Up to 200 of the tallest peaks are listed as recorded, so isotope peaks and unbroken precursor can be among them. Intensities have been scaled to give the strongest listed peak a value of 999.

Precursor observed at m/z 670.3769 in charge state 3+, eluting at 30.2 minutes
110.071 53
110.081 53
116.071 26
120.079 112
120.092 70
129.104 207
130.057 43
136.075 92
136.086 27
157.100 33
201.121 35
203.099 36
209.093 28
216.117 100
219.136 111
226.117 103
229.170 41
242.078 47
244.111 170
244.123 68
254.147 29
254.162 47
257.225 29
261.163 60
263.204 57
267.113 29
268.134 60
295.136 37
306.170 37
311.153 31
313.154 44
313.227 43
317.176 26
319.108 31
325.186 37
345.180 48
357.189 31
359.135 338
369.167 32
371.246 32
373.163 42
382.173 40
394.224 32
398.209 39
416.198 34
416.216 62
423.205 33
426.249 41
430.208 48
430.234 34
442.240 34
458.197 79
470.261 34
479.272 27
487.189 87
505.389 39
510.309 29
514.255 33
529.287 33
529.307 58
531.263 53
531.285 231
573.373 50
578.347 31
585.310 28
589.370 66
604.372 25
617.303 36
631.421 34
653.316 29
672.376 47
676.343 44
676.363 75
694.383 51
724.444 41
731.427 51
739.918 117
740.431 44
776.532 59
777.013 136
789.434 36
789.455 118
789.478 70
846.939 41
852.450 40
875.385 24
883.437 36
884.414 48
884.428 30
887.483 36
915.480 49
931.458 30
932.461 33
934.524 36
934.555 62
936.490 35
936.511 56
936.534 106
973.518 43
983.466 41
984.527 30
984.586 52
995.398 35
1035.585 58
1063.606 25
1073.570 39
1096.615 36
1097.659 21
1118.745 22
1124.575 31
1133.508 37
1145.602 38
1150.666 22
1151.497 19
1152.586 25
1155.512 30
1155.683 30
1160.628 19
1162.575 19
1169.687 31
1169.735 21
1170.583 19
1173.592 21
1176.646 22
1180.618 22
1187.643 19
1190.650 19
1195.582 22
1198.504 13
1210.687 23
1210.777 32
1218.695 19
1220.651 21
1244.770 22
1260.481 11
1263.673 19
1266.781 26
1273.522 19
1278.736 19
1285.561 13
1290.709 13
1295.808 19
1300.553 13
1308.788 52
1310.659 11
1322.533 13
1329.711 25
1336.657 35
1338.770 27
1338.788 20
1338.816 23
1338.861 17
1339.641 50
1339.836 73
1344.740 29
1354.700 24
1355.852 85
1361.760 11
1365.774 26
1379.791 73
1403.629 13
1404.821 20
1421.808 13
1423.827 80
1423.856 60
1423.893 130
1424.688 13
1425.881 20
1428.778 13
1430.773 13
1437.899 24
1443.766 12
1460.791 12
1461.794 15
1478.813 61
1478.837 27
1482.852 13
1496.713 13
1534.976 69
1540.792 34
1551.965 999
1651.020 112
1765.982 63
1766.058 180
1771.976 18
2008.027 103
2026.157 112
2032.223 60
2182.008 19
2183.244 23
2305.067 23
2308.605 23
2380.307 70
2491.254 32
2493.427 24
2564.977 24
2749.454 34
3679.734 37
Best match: SEKAIFLFVDKTVPQSSL
Match confidence: 0.99
Not ruled out: nothing close
PTMs: none | Precursor mass error: +10.3 ppm | Backbone bonds with an ion: 13 of 17 | Species: Homo sapiens | Stretches of unproven order: S1-K3, P14-Q15, S17-L18
Assignments:
  120.08 F immonium
  201.12 y2-H2O+
  219.14 y2+
  306.17 y3+
  317.18 a3+
  345.18 b3+
  398.21 b4-H2O+
  416.22 b4+
  430.23 y8++
  514.26 y5-NH3+
  529.31 b5+
  531.29 y5+
  676.36 b6+
  731.43 b13-NH3++
  739.92 b13++
  740.43 b13++ iso1
  789.46 b7+
  852.45 b15++
  887.48 b16-NH3++
  936.51 b8+
  1035.59 b9+
  1073.57 y10+
  1220.65 y11+
  1278.74 b11+
  1361.76 b12-H2O+
  1379.79 b12+
  1460.79 b13-H2O+
  1461.79 b13-NH3+
  1478.81 b13+

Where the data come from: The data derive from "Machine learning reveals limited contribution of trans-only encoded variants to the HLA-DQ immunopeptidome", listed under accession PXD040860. Organism: Homo sapiens. The sample: run type: fraction series; strain: IHW09090; material: HLA-homozygous B lymphoblastoid cells; medium: RPMI with 15% fetal bovine serum and sodium pyruvate; extract: HLA-DQ-bound peptides (SPVL3 antibody affinity eluate); fraction: RP-HPLC fraction 25. The peptides were not produced by a protease digestion step. Analysis was carried out on TripleTOF 5600.